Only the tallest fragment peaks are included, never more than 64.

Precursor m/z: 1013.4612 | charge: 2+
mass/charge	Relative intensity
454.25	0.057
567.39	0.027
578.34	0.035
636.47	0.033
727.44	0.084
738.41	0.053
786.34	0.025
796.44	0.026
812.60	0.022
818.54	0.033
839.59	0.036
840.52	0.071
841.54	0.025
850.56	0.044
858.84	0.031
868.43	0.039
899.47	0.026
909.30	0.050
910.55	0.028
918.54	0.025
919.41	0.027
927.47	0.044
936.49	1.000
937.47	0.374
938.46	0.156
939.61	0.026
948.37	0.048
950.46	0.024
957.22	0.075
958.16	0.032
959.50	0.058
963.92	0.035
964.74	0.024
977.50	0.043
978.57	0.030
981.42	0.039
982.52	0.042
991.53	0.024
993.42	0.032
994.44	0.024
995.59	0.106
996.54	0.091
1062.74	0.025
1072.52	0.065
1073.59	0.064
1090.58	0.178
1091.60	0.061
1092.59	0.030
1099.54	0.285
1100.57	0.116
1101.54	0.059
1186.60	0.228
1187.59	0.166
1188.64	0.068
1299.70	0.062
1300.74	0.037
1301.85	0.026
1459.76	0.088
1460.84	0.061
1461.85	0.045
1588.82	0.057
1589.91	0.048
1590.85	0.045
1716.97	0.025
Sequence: LPVQEC[Carbamidomethyl]LSYPTC[Carbamidomethyl]TQC[Propionamide]R (prob. 0.70)
Precursor neutral mass: 2024.908 Da
Interpreted peaks:
- y(7), 936.49
- y(7) isotope, 937.47
- y(8), 1099.54
- y(9), 1186.60
- b(9), 1090.58
- y(8) isotope, 1100.57
- y(11), 1459.76
- b(6), 727.44
- b(7), 840.52
- b(9)-H2O, 1072.52
- y(10), 1299.70
- y(11) isotope, 1460.84
- b(9) isotope, 1091.60
- y(12), 1588.82
- y(5), 738.41
- y(12) isotope, 1589.91
- b(8), 927.47
- y(10) isotope, 1300.74
- y(4), 578.34
- b(8)-NH3, 910.55
- y(7)-NH3, 919.41
- b(5), 567.39
- y(7)-H2O, 918.54
- b(7) isotope, 841.54
- a(7), 812.60

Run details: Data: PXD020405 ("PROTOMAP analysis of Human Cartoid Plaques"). Sample species: Homo sapiens. Cleaved with trypsin. Fragmentation: CID. Expect fragment mass errors of up to 0.5 m/z.